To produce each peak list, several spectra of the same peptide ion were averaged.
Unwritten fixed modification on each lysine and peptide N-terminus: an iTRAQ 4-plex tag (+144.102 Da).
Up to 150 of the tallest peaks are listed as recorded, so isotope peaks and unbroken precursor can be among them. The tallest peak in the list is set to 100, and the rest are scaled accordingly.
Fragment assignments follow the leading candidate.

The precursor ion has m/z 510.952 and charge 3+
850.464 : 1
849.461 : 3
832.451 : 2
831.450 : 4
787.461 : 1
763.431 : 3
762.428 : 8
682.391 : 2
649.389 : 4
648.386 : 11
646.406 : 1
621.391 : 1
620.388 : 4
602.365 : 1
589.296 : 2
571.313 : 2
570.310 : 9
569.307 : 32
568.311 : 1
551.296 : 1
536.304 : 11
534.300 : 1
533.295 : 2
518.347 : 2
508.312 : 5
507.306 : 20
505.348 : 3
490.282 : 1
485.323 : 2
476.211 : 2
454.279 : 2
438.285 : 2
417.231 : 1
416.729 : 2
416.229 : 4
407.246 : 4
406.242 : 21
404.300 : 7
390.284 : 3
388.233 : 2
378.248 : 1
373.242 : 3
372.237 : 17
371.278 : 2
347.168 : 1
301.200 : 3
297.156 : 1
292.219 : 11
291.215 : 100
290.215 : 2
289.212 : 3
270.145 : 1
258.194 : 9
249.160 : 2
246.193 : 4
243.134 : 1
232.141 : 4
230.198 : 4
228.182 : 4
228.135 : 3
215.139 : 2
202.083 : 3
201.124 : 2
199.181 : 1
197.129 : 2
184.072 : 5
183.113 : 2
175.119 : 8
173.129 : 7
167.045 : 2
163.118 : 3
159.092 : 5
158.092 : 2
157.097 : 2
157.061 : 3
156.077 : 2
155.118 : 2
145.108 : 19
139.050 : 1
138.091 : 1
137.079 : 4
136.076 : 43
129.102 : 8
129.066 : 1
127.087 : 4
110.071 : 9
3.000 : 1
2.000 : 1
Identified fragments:
291.215 → y1 +K
406.242 → y2 +D
569.307 → y3 +Y
682.391 → y4 +I
258.194 → b1 +L
372.237 → b2 +N
648.386 → b4 +YL
762.428 → b5 +N
849.461 → b6 +S
388.233 → y2-H2O
551.296 → y3-H2O
831.450 → b6-H2O
230.198 → a1
507.306 → a3
620.388 → a4
173.129 → int. SI-CO
183.113 → int. SI-H2O
184.072 → int. NS-H2O
201.124 → int. SI
202.083 → int. NS
228.135 → int. LN
136.076 → immonium Y
145.108 → whole tag
137.079 → immonium Y+i
292.219 → y1+i
373.242 → b2+i
407.246 → y2+i
508.312 → a3+i
570.310 → y3+i
571.313 → y3+2i
621.391 → a4+i
649.389 → b4+i
763.431 → b5+i
832.451 → b6-H2O+i
850.464 → b6+i
ID: LNYLNSIYDK
Confidence: very strong
Molecular formula: C65[13C]6H111N15[15N]2O20 | Calculated monoisotopic mass: 1529.8333 Da | Matched intensity: 73% | Cleavages seen: 8 of 9 | Order not fixed by the main ion series: Y3-L4

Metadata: Sample from Plasmodium falciparum. Tandem mass spectra were obtained by HCD.